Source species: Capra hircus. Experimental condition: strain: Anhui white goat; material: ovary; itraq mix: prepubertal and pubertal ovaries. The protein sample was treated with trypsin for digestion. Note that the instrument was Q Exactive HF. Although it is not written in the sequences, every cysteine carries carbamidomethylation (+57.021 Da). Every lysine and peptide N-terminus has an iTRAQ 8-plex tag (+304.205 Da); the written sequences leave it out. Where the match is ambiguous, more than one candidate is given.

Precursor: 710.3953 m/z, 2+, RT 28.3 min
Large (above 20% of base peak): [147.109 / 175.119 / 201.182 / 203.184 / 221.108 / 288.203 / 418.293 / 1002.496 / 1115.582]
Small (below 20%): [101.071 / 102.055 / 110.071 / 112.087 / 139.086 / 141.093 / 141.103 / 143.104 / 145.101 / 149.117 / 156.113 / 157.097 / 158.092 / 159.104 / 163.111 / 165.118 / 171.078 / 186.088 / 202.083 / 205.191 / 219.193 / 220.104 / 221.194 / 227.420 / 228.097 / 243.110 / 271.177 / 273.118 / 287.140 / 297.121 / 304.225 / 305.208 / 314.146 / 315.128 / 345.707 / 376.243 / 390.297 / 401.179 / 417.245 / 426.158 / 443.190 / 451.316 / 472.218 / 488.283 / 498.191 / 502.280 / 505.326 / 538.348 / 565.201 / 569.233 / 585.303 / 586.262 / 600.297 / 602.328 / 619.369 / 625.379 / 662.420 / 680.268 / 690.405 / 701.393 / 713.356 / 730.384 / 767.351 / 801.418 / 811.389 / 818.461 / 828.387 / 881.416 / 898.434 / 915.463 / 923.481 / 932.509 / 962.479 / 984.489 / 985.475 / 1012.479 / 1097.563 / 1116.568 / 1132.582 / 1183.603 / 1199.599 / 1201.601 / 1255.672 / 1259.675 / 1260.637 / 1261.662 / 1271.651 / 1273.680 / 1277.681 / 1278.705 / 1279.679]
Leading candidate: ISNAQNAELR (prob. 99%)
Formula: C52[13C]7H102N19[15N]O20; Mass error: -1.7 ppm; Neutral mass: 1418.776 Da; Residues whose order the peaks leave open: none
Fragment ions: immonium Q = 101.071; immonium E = 102.055; immonium R-NH3 = 112.087; y1-NH3 = 158.092; y1 = 175.119; int(NA) = 186.088; int(SN) = 202.083; int(QN) = 243.110; y2-NH3 = 271.177; int(SNA) = 273.118; y2 = 288.203; int(NAE-H2O) = 297.121; int(NAQ) = 314.146; int(NAE) = 315.128; a1 = 390.297; int(SNAQ) = 401.179; y3 = 417.245; b1 = 418.293; int(QNAE) = 443.190; y4 = 488.283; b2 = 505.326; y5-NH3 = 585.303; y5 = 602.328; b3 = 619.369; b4 = 690.405; precursor-H2O++ = 701.393; y6-NH3 = 713.356; y6 = 730.384; y7 = 801.418; b5 = 818.461; y8-NH3 = 898.434; y8 = 915.463; b6 = 932.509; y9-H2O = 984.489; y9-NH3 = 985.475; y9 = 1002.496; b8 = 1132.582